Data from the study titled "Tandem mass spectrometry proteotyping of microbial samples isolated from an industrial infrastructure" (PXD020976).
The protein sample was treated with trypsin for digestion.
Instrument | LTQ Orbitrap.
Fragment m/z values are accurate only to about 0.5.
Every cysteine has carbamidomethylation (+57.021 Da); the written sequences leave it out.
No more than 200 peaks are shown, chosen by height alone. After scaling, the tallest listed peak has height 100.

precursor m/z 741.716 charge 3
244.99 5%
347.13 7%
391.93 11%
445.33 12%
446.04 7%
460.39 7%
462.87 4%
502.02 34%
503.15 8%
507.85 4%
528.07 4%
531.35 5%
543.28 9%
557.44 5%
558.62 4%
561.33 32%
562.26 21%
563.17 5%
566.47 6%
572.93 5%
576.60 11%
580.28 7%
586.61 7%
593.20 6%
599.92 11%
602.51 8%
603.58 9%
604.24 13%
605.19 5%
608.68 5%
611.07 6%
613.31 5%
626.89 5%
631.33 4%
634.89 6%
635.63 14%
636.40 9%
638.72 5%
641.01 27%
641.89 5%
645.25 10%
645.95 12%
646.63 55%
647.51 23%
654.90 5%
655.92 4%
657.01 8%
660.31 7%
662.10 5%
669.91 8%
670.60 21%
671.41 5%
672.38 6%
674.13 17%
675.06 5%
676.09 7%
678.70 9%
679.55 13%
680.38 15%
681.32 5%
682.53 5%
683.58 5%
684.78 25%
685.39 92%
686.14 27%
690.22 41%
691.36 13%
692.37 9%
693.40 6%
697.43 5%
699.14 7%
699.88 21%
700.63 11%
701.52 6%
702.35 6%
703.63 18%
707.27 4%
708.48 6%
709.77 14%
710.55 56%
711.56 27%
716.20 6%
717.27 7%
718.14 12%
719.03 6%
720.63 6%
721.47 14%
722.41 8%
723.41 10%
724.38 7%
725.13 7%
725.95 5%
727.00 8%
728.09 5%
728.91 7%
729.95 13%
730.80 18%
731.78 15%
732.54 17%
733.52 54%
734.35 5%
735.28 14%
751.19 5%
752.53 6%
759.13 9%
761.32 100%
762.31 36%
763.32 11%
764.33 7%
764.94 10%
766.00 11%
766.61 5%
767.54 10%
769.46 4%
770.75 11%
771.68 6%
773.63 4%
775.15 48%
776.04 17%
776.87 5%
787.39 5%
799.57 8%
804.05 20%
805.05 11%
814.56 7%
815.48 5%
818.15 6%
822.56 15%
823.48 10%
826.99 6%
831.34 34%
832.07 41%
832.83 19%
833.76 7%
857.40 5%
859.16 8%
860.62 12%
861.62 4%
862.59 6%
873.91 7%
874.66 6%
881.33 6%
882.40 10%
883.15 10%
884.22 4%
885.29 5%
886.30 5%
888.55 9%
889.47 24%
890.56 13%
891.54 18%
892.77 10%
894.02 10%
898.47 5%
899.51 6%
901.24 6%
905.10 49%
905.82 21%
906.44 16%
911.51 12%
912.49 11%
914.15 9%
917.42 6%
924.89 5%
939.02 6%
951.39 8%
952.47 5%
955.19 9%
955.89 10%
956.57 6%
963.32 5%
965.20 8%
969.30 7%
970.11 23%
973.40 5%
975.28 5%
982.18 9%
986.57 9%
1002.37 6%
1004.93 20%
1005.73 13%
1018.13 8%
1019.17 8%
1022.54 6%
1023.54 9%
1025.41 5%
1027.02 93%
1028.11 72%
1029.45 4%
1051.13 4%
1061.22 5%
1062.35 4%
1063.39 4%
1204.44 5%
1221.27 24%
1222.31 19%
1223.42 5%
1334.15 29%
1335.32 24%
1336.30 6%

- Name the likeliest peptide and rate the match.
  AVDEFIEKCELKAETIATR (prob. 0.99)

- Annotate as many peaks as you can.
  347.13 (y3); 561.33 (y5); 690.22 (y6); 761.32 (y7); 889.47 (y8); 445.33 (y8^2); 502.02 (y9^2); 710.55 (y12^2); 775.15 (y13^2); 831.34 (y14^2); 905.10 (y15^2); 1027.02 (y17^2); 685.39 (y17^3); 767.54 (b13^2); 832.07 (b14^2); 882.40 (b15^2); 646.63 (y11^2 or y16^3); 691.36 (y6+i); 762.31 (y7+i); 890.56 (y8+i)